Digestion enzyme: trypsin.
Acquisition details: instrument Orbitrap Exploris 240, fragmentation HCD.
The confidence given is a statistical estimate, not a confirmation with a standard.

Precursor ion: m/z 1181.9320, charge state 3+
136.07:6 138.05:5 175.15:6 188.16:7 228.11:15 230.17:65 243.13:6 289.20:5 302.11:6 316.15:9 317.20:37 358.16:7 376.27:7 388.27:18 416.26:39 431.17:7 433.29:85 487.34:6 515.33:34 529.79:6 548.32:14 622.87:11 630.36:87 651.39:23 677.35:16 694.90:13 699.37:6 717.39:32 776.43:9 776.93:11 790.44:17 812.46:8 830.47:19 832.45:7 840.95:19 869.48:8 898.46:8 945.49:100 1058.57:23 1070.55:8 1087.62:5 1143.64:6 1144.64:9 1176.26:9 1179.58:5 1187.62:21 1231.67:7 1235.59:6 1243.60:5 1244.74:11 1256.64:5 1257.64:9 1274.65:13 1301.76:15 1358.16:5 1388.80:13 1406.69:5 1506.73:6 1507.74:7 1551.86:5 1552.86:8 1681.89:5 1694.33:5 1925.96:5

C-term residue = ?
K, that is, lysine.

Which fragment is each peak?
m/z 945.49: b7
m/z 630.36: b4
m/z 433.29: y2
m/z 230.17: intact tag
m/z 416.26: b2
m/z 317.20: b1
m/z 515.33: b3
m/z 717.39: b5
m/z 651.39: y8^2+
m/z 1058.57: b8
m/z 1187.62: b9
m/z 830.47: b6
m/z 840.95: y11^2+
m/z 388.27: a2
m/z 790.44: y5
m/z 677.35: y4
m/z 1301.76: y8
m/z 548.32: y3
m/z 694.90: y9^2+
m/z 1388.80: y9
m/z 1274.65: b10
m/z 776.93: y10^2+ isotope
m/z 1244.74: y7
m/z 622.87: y7^2+
m/z 316.15: int(DSL)
m/z 1176.26: precursor-17^3+
m/z 776.43: y10^2+
m/z 869.48: int(PK[TMT6plex]LEDG)
m/z 1552.86: y10 isotope
m/z 812.46: b6-18
m/z 898.46: y12^2+
m/z 1507.74: b12 isotope
m/z 376.27: y1
m/z 431.17: int(DSLD)
m/z 358.16: int(DIE)
m/z 699.37: b5-18
m/z 1506.73: b12
m/z 243.13: int(IE)
m/z 487.34: a3
m/z 136.07: Imm-Y
m/z 289.20: a1
m/z 1243.60: y18^2+
m/z 1551.86: y10
m/z 1256.64: b10-18

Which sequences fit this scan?
[TMT6plex]-SVVDSLDIESMTIEDEYSGPK[TMT6plex]LEDGK[TMT6plex]
How sure: 0.99
Not ruled out: -

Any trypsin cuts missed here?
After K21; 1 in total.

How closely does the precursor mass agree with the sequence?
Expected m/z 1181.9459; deviation -11.7 ppm.

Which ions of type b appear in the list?
b1, b2, b3, b4, b5, b6, b7, b8, b9, b10 and b12.

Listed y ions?
y1, y2, y3, y4, y5, y7, y8, y9, y10, y11, y12 and y18.